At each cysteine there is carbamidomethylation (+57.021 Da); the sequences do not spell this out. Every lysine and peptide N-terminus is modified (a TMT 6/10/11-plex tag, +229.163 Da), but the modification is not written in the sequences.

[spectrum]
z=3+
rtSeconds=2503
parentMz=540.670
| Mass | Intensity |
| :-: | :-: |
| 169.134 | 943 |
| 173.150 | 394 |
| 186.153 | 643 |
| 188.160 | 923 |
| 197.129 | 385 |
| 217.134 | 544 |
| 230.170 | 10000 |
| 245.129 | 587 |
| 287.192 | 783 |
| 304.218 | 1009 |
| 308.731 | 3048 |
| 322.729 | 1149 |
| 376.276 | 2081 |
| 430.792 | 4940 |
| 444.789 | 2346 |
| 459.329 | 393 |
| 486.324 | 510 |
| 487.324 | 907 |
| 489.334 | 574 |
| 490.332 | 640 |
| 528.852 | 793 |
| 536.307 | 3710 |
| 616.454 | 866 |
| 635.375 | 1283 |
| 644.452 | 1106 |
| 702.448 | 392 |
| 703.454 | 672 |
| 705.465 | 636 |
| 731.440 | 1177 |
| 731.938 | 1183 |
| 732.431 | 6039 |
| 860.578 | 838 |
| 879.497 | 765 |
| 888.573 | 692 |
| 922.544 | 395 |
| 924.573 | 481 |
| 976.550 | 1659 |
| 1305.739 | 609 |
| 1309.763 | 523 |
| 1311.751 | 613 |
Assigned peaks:
m/z 376.28: y1 +K
m/z 536.31: y2 +C
m/z 635.38: y3 +V
m/z 732.43: y4 +P
m/z 879.50: y5 +F
m/z 976.55: y6 +P
m/z 287.19: b1 +G
m/z 644.45: b2 +K
m/z 322.73: b2^2
m/z 888.57: b4 +PF
m/z 444.79: b4^2
m/z 616.45: a2
m/z 860.58: a4
m/z 230.17: cleaved tag
Possible sequences:
1) GKPFPVCK: confident, 99%
Monoisotopic mass: 1618.9838 Da
Cleavages seen: 7 of 7
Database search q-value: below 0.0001
Source protein: Titin (Ttn, A2ASS6)
Organism: Mus musculus

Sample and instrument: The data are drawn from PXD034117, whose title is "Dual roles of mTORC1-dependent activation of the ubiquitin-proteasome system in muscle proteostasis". organism=Mus musculus. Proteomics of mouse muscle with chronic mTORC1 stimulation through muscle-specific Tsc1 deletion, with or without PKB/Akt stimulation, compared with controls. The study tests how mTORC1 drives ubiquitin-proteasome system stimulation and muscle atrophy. Sample details: material: skeletal muscle. Cleavage enzyme: trypsin. The mass spectrometer was Q Exactive HF.